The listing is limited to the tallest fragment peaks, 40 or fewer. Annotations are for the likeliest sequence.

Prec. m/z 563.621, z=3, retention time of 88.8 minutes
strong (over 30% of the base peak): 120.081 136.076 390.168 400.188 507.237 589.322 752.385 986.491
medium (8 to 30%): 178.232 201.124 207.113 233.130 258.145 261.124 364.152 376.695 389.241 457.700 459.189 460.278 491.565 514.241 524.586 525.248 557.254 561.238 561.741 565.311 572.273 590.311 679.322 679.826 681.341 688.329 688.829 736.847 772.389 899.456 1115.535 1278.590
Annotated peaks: 389.24 -> y3, 460.28 -> y4, 589.32 -> y5, 752.39 -> y6, 376.70 -> y6^2, 899.46 -> y7, 986.49 -> y8, 1115.54 -> y9, 1278.59 -> y10, 688.33 -> y11^2, 201.12 -> b2, 258.15 -> y2-18, 679.32 -> y11-18^2, 772.39 -> b7-18, 233.13 -> int. PY-28, 261.12 -> int. PY, 364.15 -> int. ESF, 390.17 -> int. PYE, 120.08 -> immonium F, 136.08 -> immonium Y, 679.83 -> y11-18^2 isotope, 688.83 -> y11^2 isotope
Top hit: LSIPYESFYEALEK
Conf.: 99%
Other candidates: none in contention
Calculated mass: 1687.8345 Da | From protein: Neuroendocrine convertase 1 (Pcsk1, P63239) | Position in protein: 693-706 | Organism: Mus musculus | Measured neutral mass: 1687.841 Da | Order not fixed by the main ion series: L1-S2, L12-K14

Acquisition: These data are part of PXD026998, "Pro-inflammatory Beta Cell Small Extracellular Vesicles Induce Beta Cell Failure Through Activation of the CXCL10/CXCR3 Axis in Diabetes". Sample origin: Mus musculus. The sample: strain: MIN6; material: small extracellular vesicles from beta cells. The peptides result from digestion with trypsin. Precursors were fragmented using HCD; instrument: Orbitrap Fusion Lumos.